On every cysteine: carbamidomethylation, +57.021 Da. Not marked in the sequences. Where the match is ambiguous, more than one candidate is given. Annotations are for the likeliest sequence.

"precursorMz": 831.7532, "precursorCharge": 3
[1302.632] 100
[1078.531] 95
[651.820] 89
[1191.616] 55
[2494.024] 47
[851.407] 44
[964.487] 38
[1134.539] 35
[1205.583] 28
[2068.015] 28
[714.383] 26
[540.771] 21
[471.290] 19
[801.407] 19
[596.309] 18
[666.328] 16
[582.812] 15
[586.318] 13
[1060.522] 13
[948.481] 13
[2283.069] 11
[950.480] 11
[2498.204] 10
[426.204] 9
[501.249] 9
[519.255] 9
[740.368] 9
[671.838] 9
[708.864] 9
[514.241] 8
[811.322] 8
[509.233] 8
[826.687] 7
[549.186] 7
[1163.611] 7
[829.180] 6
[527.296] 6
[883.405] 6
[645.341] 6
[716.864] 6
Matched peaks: 471.29 [y4], 586.32 [y5 +D], 714.38 [y6 +Q], 801.41 [y7 +S], 948.48 [y8 +F], 1134.54 [y10 +GE], 1205.58 [y11 +A], 1302.63 [y12 +P], 651.82 [y12++], 519.26 [b4], 666.33 [b5 +F], 851.41 [b7 +GQ], 426.20 [b7++], 964.49 [b8 +I], 1078.53 [b9 +N], 1191.62 [b10 +I], 596.31 [b10++], 708.86 [b13++ +PAG], 1060.52 [b19++], 501.25 [b4-H2O], 671.84 [b12-NH3++]
Plausible peptides:
* KFQDFGQINIPAGEFSQDPNIK - very strong, 99%
PTMs: none | Formula: C113H169N29O35 | Precursor error: +1.7 ppm | Bond coverage: 15 of 21 | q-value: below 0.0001 | Precursor neutral mass: 2492.238 Da | Order not shown by the fragments: K1-D4, G6-Q7, N20-K22

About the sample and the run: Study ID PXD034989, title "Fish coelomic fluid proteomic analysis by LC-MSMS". The peptides come from proteins digested with trypsin. The mass spectrometer used for acquisition was timsTOF Pro.